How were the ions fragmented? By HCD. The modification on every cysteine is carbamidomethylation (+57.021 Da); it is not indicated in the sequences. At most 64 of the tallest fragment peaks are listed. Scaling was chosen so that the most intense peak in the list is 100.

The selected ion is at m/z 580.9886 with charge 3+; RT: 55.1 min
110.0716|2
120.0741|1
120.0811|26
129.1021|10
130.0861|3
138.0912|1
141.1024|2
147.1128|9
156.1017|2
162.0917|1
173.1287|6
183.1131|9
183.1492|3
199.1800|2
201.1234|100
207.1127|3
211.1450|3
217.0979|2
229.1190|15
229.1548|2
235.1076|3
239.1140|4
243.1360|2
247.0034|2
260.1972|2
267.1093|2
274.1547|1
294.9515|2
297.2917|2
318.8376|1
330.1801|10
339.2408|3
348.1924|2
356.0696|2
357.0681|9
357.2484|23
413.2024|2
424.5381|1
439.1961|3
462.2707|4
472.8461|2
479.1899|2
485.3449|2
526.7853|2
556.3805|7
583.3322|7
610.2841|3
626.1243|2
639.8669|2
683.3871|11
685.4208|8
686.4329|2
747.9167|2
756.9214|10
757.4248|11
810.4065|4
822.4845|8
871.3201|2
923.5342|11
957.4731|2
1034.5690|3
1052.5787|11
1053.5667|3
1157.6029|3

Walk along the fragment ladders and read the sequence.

The precursor is at m/z 580.9886, its charge is 3+, and its neutral mass is 1739.944 Da.

y fragments, read from the C-terminus, starting with one water and one proton (19.018):
y1 147.1128: +128.0950 = K
y2 260.1972: +113.0844 = L/I
y3 357.2484: +97.0512 = P
y4 485.3449: +128.0965 = K
y5 556.3805: +71.0356 = A
y6 685.4208: +129.0403 = E
y7 822.4845: +137.0637 = H
y8 923.5342: +101.0497 = T
y9 1052.5787: +129.0445 = E
Spacing between the final y ion and MH+: 688.37 = a gap (residues unknown)

Reading, N- to C-terminus: {688.37}ETHEAKPLK (unresolved stretches are given as masses). Each L may be isoleucine.

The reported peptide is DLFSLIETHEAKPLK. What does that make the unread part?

688.37: DLFSLI, 688.380 by calculation
Whole peptide: calculated 1739.946 Da, measured 1739.944.

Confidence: 0.99
Annotated peaks:
201.1234: a2
120.0811: immonium F
357.2484: y3
229.1190: b2
683.3871: y12++
1052.5787: y9
757.4248: y13++ 13C
923.5342: y8
129.1021: y1-H2O
756.9214: y13++
147.1128: y1
685.4208: y6
822.4845: y7
556.3805: y5
583.3322: y10++
462.2707: y8++
239.1140: internal-TH
207.1127: internal-FS-CO
211.1450: internal-PL
183.1492: internal-PL-CO
235.1076: internal-FS
130.0861: y1-NH3
339.2408: y3-H2O
1034.5690: y9-H2O
439.1961: internal-THEA
747.9167: y13-H2O++
639.8669: y11++
260.1972: y2
217.0979: internal-FS-H2O
110.0716: immonium H
526.7853: y9++
485.3449: y4
267.1093: internal-HE
348.1924: a3
243.1360: internal-IE